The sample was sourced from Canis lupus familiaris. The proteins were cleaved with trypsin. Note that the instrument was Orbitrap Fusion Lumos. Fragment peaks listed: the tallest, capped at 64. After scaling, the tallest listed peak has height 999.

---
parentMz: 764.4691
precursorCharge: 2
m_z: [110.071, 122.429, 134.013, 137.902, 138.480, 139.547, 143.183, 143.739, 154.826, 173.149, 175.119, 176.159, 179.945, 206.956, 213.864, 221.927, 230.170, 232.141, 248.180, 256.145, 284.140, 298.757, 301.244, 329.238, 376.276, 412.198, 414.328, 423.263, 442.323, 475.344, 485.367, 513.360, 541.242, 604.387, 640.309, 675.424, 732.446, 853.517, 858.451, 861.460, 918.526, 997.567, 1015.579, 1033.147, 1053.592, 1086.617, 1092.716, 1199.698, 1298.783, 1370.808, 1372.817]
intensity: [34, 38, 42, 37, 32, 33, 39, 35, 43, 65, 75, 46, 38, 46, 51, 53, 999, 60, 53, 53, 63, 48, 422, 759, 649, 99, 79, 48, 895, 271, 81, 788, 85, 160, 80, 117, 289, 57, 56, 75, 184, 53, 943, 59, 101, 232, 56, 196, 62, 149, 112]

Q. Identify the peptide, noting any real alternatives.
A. [+229.1629]-VLAPWGAEVK[+229.1629] (confident, 99%)

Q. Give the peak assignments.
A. tag ion at 230.170; int PW-CO at 256.145; int PW at 284.140; a1 at 301.244; b1 at 329.238; y1 at 376.276; int APWG at 412.198; a2 at 414.328; b2 at 442.323; y2 at 475.344; a3 at 485.367; b3 at 513.360; int PWGAE at 541.242; y3 at 604.387; int PWGAEV at 640.309; y4 at 675.424; y5 at 732.446; b6 at 853.517; y6 at 918.526; y7-H2O at 997.567; y7 at 1015.579; b8 at 1053.592; y8 at 1086.617; y9 at 1199.698